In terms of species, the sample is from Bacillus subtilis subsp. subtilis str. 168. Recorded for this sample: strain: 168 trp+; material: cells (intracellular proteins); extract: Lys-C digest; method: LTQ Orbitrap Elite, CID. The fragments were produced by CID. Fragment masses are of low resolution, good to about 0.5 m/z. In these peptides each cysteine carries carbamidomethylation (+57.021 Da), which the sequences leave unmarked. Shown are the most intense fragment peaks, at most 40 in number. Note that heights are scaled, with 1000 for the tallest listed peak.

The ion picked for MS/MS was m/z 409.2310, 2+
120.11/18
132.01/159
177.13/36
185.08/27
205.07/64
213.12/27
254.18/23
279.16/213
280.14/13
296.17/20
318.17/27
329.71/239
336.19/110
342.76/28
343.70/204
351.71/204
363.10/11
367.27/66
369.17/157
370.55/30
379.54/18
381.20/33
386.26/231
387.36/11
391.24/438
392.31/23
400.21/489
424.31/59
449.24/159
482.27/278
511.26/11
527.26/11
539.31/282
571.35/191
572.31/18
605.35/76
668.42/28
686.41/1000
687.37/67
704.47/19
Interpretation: DPRIGFL
How sure: 99%
Monoisotopic mass: 816.4494 Da | Share of listed intensity explained: 69% | Protein: Ribosome-binding factor A (rbfA, P32731) | Residues: 26-32 | Termini: one end was not made by the enzyme | Order not fixed by the main ion series: none
Fragment annotation: y1 = 132.01, y2 = 279.16, y3 = 336.19, y4 = 449.24, y5 = 605.35, y6++ = 351.71, b2 = 213.12, b3 = 369.17, b4 = 482.27, b5 = 539.31, b6 = 686.41, b6++ = 343.70, y3-H2O = 318.17, b6-H2O = 668.42, a2 = 185.08, p-H2O++ = 400.21, imm F = 120.11, b6 M+1 = 687.37